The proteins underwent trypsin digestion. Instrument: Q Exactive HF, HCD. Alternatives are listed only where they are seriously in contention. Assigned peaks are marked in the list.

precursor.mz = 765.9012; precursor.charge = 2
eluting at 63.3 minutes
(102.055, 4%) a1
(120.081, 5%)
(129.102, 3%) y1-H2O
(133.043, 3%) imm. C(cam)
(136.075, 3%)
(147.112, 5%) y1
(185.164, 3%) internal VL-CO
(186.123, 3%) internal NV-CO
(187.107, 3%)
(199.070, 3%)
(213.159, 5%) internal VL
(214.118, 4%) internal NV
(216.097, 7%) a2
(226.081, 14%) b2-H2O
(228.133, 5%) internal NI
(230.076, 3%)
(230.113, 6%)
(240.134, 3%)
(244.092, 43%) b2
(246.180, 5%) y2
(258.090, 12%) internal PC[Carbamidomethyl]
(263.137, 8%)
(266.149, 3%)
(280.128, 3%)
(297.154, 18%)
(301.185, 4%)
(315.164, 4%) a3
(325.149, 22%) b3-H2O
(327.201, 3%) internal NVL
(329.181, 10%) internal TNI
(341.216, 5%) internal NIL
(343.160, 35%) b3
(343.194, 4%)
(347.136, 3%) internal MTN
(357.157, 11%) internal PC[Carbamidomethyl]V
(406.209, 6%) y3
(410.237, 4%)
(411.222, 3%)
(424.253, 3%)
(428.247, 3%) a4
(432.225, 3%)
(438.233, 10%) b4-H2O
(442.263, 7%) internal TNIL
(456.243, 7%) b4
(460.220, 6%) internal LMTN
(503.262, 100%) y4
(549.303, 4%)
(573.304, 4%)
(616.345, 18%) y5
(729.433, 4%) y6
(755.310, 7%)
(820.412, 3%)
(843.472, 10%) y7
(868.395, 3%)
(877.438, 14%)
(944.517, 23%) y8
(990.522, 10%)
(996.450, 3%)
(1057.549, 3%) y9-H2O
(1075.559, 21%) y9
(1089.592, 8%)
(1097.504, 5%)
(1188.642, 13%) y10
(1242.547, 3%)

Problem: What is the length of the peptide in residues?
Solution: A total of 13 residues.

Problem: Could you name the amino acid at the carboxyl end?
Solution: Lysine, written K.

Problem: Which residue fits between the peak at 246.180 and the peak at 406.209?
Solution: The observed gap, 160.029, agrees with the residue mass of cysteine (C) with carbamidomethylation, 160.031.

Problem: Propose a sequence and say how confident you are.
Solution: ENVLMTNILPC[Carbamidomethyl]VK
Reliability: 99%

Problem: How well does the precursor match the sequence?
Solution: A theoretical m/z of 765.9046 puts the error at -4.4 ppm.

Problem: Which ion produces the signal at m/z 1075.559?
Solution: That's y9 at m/z 1075.559, in other words the last 9 residues (MTNILPCVK), charge 1+.

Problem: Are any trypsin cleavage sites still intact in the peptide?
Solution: Missed cleavages: none.